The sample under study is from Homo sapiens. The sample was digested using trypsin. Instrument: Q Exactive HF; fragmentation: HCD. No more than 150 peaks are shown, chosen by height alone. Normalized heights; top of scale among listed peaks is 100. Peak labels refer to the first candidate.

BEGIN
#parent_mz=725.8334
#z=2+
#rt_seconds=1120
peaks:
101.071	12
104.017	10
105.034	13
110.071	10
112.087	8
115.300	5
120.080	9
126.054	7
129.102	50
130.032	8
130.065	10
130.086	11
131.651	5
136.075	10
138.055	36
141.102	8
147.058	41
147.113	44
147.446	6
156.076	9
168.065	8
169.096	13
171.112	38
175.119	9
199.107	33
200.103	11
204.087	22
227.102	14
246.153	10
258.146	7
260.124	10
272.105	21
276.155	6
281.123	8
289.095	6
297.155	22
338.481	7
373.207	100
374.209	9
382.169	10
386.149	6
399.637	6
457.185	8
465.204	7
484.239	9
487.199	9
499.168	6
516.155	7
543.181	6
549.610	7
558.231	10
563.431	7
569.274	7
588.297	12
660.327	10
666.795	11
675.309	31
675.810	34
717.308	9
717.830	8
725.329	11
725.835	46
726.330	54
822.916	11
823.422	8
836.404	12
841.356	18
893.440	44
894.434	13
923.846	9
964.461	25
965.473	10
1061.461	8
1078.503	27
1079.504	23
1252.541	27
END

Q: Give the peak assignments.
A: 147.113 is y1 +K | 276.155 is y2 +E | 373.207 is y3 +P | 588.297 is y5 +SQ | 836.404 is y7 +TF | 893.440 is y8 +G | 964.461 is y9 +A | 1078.503 is y10 +N | 1252.541 is y11 +C(pam) | 675.309 is y12(2+) +P | 199.107 is b2 +TP | 487.199 is b4 +C(pam)N | 558.231 is b5 +A | 129.102 is y1-18 | 130.086 is y1-17 | 258.146 is y2-18 | 484.239 is y4-17 | 666.795 is y12-17(2+) | 171.112 is a2 | 725.835 is prec(2+) | 227.102 is internal PE | 272.105 is internal PC(pam) | 289.095 is internal C(pam)N | 386.149 is internal PC(pam)N | 457.185 is internal PC(pam)NA | 101.071 is Q immonium | 120.080 is F immonium | 374.209 is y3 isotope | 675.810 is y12(2+) isotope | 726.330 is prec(2+) isotope | 1079.504 is y10 isotope

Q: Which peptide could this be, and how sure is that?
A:
- TPC(pam)NAGTFSQPEK, probability 99%

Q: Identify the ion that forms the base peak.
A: The peak at m/z 373.207 is assigned to y3, which represents the last 3 residues (PEK), charge 1+.

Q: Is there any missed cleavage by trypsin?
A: There are none.

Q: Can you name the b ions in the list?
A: b2, b4 and b5.

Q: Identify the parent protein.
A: Mitotic checkpoint protein BUB3 (BUB3, O43684), residues 127 to 139.